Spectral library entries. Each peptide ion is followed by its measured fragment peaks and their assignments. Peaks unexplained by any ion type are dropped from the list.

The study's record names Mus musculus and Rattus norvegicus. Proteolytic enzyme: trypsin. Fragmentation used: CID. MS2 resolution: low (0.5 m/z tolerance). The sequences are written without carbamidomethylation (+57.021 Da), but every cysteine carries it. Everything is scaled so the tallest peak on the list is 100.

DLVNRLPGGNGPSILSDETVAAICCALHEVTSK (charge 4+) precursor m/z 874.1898
598.38 6 b5
711.41 39 b6
712.53 7 b6 M+1
801.28 50 y22^3
808.59 4 b7
820.30 14 y23^3
895.12 6 y16^2
928.69 78 y27^3
952.71 33 y17^2
996.16 99 y18^2
1036.66 11 b10
1044.67 8 y9
1052.75 100 y19^2
1056.59 45 y30^3
1075.59 13 b11-H2O
1093.63 8 b11
1109.34 21 y20^2
1152.72 15 y21^2
1201.38 18 y22^2
1204.66 4 y10
Probability: 99%